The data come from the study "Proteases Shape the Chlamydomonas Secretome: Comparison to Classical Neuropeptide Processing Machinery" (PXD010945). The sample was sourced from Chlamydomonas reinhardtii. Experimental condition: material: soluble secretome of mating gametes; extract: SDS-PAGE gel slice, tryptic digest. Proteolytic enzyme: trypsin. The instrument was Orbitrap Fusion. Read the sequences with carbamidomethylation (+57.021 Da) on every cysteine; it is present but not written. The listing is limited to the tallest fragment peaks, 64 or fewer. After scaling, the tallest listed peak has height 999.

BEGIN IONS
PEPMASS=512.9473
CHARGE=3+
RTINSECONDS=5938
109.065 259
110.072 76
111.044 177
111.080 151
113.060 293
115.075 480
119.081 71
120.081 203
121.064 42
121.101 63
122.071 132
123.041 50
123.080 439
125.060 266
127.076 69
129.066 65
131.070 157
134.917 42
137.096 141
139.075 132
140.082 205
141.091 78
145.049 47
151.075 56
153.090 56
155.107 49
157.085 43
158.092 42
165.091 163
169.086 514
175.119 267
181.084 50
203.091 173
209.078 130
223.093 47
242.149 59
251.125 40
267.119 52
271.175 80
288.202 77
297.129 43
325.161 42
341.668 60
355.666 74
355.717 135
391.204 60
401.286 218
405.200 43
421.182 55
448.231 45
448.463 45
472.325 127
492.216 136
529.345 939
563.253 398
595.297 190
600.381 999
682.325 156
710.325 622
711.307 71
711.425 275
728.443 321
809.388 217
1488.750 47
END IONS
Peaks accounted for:
110.072	imm H
120.081	imm F
129.066	AG internal
158.092	y1-NH3
175.119	y1
242.149	GAI internal
271.175	y2-NH3
288.202	y2
355.666	b7++
401.286	y3
405.200	b8++
421.182	b4
448.231	PAHAA internal
472.325	y4
492.216	b5
529.345	y5
563.253	b6
595.297	PAHAAF internal
600.381	y6
682.325	a7
710.325	b7
728.443	y7
809.388	b8
Leading candidate: DPAHAAFVQAGAILR
How sure: firm
PTMs: none
Error: -0.5 ppm
Share of listed intensity explained: 50%
Bond coverage: 11 of 14
Source protein: E1 ubiquitin-activating enzyme (CHLRE_09g386400v5, A8J1C1)
Measured neutral mass: 1535.820 Da
Residues whose order the peaks leave open: D1-H4